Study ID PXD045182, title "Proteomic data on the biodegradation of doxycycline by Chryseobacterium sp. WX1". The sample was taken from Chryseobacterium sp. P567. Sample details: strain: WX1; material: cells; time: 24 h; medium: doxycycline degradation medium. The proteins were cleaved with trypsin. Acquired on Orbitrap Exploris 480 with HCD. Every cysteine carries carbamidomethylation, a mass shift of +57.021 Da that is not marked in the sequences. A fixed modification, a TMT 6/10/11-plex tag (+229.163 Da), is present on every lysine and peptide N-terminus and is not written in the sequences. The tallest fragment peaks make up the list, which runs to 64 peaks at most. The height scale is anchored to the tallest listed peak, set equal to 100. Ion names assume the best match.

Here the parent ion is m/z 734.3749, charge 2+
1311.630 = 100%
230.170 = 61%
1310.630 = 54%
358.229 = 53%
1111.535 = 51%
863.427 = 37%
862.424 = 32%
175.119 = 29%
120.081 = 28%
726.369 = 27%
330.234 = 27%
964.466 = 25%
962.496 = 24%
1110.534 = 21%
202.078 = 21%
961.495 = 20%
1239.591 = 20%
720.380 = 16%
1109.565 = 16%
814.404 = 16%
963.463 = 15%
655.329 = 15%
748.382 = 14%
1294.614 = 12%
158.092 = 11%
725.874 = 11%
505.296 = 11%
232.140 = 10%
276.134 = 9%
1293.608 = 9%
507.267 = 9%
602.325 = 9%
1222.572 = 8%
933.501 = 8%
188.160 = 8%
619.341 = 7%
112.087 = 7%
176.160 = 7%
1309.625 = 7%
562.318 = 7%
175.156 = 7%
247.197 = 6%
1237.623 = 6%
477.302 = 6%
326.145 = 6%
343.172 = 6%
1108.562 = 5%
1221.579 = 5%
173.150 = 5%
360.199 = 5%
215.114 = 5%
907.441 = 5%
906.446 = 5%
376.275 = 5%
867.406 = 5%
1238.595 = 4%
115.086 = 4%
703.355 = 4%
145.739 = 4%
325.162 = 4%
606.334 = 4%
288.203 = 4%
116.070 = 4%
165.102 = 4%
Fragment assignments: y1 (175.12), y2 (232.14), y3 (360.20), y4 (507.27), y5 (606.33), y6 (720.38), y8 (906.45), y9 (963.46), y10 (1110.53), b1 (358.23), b2 (505.30), b3 (562.32), b4 (619.34), b5 (748.38), b6 (862.42), b7 (961.50), b8 (1108.56), y1-NH3 (158.09), y2-NH3 (215.11), y3-NH3 (343.17), y6-NH3 (703.36), a1 (330.23), a2 (477.30), a7 (933.50), p-NH3++ (725.87), R-NH3 immonium (112.09), F immonium (120.08), intact tag (230.17), b7 13C (962.50)
Proposed peptides:
#1 QFGGENVFQGR - strong, 90%
PTMs: only the fixed ones; Calculated mass: 1466.7469 Da; Precursor mass error: -7.9 ppm; Intensity explained: 47%; Neutral mass: 1466.735 Da